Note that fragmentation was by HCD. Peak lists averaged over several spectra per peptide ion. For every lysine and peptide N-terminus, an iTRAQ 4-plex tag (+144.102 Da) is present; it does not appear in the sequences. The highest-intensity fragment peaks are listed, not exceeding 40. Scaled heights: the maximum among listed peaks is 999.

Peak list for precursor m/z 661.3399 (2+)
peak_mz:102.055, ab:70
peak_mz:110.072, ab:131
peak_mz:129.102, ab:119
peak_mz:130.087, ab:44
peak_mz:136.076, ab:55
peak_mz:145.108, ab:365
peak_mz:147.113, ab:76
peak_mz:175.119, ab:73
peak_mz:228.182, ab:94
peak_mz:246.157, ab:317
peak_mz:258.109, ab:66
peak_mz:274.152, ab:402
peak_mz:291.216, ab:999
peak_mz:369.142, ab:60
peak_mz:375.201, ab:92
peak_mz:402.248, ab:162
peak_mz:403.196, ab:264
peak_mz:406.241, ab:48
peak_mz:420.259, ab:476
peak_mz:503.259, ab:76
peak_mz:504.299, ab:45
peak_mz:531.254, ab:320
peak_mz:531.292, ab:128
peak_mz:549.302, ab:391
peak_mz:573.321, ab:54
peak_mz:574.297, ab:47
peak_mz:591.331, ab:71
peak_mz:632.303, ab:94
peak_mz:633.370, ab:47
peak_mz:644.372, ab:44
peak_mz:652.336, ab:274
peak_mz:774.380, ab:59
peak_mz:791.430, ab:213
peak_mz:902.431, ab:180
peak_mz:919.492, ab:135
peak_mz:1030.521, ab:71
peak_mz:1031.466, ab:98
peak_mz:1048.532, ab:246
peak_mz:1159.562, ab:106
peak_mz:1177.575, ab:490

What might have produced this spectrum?
EEQEIEEK - near certain, 99%

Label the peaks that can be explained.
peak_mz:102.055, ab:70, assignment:imm E
peak_mz:110.072, ab:131, assignment:none
peak_mz:129.102, ab:119, assignment:none
peak_mz:130.087, ab:44, assignment:none
peak_mz:136.076, ab:55, assignment:none
peak_mz:145.108, ab:365, assignment:cleaved tag
peak_mz:147.113, ab:76, assignment:none
peak_mz:175.119, ab:73, assignment:none
peak_mz:228.182, ab:94, assignment:none
peak_mz:246.157, ab:317, assignment:a_1
peak_mz:258.109, ab:66, assignment:int EQ
peak_mz:274.152, ab:402, assignment:b_1
peak_mz:291.216, ab:999, assignment:y_1
peak_mz:369.142, ab:60, assignment:none
peak_mz:375.201, ab:92, assignment:a_2
peak_mz:402.248, ab:162, assignment:y_2-H2O
peak_mz:403.196, ab:264, assignment:b_2
peak_mz:406.241, ab:48, assignment:none
peak_mz:420.259, ab:476, assignment:y_2
peak_mz:503.259, ab:76, assignment:a_3
peak_mz:504.299, ab:45, assignment:none
peak_mz:531.254, ab:320, assignment:b_3
peak_mz:531.292, ab:128, assignment:y_3-H2O
peak_mz:549.302, ab:391, assignment:y_3
peak_mz:573.321, ab:54, assignment:none
peak_mz:574.297, ab:47, assignment:none
peak_mz:591.331, ab:71, assignment:none
peak_mz:632.303, ab:94, assignment:none
peak_mz:633.370, ab:47, assignment:none
peak_mz:644.372, ab:44, assignment:y_4-H2O
peak_mz:652.336, ab:274, assignment:precursor-H2O++
peak_mz:774.380, ab:59, assignment:none
peak_mz:791.430, ab:213, assignment:y_5
peak_mz:902.431, ab:180, assignment:b_6
peak_mz:919.492, ab:135, assignment:y_6
peak_mz:1030.521, ab:71, assignment:y_7-H2O
peak_mz:1031.466, ab:98, assignment:b_7
peak_mz:1048.532, ab:246, assignment:y_7
peak_mz:1159.562, ab:106, assignment:none
peak_mz:1177.575, ab:490, assignment:none

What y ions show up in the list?
y1, y2, y3, y5, y6 and y7.

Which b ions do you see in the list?
b1, b2, b3, b6 and b7.

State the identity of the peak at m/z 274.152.
At m/z 274.152 the ion is b_1, which denotes the first residue (E), charge 1+.